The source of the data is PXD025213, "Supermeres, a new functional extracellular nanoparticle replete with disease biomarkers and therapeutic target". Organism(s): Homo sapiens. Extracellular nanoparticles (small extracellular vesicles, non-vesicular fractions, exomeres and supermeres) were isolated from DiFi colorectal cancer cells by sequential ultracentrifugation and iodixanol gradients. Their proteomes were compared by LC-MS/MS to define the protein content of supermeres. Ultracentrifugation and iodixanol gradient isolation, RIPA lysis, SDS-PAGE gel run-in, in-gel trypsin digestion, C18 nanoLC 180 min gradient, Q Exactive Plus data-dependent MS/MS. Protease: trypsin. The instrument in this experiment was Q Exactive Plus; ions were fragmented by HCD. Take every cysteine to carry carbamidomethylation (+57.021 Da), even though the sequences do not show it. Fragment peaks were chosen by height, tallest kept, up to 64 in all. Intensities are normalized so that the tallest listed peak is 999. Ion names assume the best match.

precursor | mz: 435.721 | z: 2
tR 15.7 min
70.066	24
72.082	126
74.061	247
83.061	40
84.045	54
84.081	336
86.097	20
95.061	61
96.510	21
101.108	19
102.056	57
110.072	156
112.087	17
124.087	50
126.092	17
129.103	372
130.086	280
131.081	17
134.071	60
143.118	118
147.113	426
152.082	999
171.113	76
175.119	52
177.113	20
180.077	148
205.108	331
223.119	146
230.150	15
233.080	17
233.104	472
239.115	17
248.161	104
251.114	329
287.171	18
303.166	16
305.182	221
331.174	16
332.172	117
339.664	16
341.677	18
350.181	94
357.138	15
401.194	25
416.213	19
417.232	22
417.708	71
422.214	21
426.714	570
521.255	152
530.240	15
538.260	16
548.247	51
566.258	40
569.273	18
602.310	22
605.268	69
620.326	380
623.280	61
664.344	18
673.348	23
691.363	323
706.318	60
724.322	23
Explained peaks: [(72.082, "Imm-V"), (74.061, "Imm-T"), (84.045, "Imm-E-H2O"), (84.081, "Imm-K-NH3"), (101.108, "Imm-K"), (102.056, "Imm-E"), (110.072, "Imm-H"), (129.103, "y1-H2O"), (130.086, "y1-NH3"), (143.118, "int(AV-CO)"), (147.113, "y1"), (152.082, "a1"), (171.113, "int(AV)"), (180.077, "b1"), (223.119, "a2"), (230.150, "y2-H2O"), (233.104, "b2-H2O"), (248.161, "y2"), (251.114, "b2"), (287.171, "y3-H2O"), (305.182, "y3"), (332.172, "b3-H2O"), (350.181, "b3"), (416.213, "y4-H2O"), (426.714, "parent-H2O²⁺"), (521.255, "y5"), (538.260, "a5"), (548.247, "b5-H2O"), (566.258, "b5"), (602.310, "y6-H2O"), (605.268, "b6-H2O"), (620.326, "y6"), (623.280, "b6"), (673.348, "y7-H2O"), (691.363, "y7"), (706.318, "b7-H2O"), (724.322, "b7")]
Best hit: [Acetyl]-HAVSEGTK
Probability correct: 85%
Chemical formula: C36H59N11O14 | Calculated monoisotopic mass: 869.4243 Da | Matched intensity: 87% | Backbone bonds with an ion: 6 of 7 | Neutral mass: 869.427 Da | Order not shown by the fragments: S4-E5